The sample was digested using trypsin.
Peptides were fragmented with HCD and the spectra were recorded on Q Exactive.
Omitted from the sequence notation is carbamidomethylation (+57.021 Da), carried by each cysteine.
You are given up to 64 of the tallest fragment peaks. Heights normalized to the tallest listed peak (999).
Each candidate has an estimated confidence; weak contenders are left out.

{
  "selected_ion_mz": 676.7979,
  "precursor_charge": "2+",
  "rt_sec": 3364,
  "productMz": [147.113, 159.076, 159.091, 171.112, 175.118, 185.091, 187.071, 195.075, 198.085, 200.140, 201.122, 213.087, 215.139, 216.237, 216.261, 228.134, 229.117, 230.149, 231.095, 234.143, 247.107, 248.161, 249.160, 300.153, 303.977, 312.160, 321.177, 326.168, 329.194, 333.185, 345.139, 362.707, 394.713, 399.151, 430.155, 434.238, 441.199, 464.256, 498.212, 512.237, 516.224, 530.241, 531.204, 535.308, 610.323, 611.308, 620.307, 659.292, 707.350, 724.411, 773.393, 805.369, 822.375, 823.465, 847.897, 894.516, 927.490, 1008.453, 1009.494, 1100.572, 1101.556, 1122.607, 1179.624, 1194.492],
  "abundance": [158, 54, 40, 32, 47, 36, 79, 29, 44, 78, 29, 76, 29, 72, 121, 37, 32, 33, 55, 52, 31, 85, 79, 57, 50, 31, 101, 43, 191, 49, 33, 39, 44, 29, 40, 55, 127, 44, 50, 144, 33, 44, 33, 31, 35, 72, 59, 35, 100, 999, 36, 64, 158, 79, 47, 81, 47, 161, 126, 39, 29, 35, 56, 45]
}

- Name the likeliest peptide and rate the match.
  ASGEWDSWTASR, 99%

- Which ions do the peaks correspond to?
  159.076 b2, 159.091 imm W, 175.118 y1, 198.085 b3-18, 333.185 y3, 345.139 b4, 434.238 y4, 620.307 y5, 707.350 y6, 822.375 y7, 1008.453 y8
Another precursor seems to contribute: ETIDAVPNAIPGR [z=2] - 231.095 b2, 329.194 y3, 530.241 b5, 724.411 y7, 894.516 y9